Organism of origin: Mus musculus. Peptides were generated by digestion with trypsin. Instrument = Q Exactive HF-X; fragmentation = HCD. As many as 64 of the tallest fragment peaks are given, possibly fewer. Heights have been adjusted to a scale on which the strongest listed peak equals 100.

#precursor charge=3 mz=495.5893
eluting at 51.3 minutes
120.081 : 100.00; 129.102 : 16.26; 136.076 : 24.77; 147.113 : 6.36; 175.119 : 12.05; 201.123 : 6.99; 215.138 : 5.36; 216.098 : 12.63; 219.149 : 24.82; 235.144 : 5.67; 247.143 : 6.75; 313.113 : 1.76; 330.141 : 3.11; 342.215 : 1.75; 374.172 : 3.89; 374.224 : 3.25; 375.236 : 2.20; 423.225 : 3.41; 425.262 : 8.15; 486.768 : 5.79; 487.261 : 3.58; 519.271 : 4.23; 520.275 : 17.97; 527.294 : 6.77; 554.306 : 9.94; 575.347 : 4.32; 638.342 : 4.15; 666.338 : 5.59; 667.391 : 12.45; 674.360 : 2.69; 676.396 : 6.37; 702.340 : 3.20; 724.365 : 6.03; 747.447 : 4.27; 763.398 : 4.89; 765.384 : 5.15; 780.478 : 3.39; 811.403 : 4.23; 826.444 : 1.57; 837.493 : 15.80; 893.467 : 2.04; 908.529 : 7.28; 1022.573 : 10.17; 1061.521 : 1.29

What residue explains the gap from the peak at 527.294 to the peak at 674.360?
Difference 147.066, in line with phenylalanine (F) (residue mass 147.068).

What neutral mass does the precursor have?
A neutral mass of 1483.746 Da follows from (m/z − 1.00728) × 3.

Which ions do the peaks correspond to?
- imm F, 120.081
- y1-H2O, 129.102
- y1, 147.113
- b3, 342.215
- internal-PFE, 374.172
- y3, 423.225
- y4, 520.275
- b5, 527.294
- b6, 674.360
- y6, 724.365
- y7, 811.403

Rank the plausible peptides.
{"KNVGQFSGFPFEK": "99%"}
Likely co-fragmented peptide: VFSQNAGLLEHLR, 3+, precursor 495.27. Ions: y1 175.119, b2 247.143, y3 425.262, y4 554.306, y5 667.391, y6 780.478, y7 837.493, y8 908.529, y9 1022.573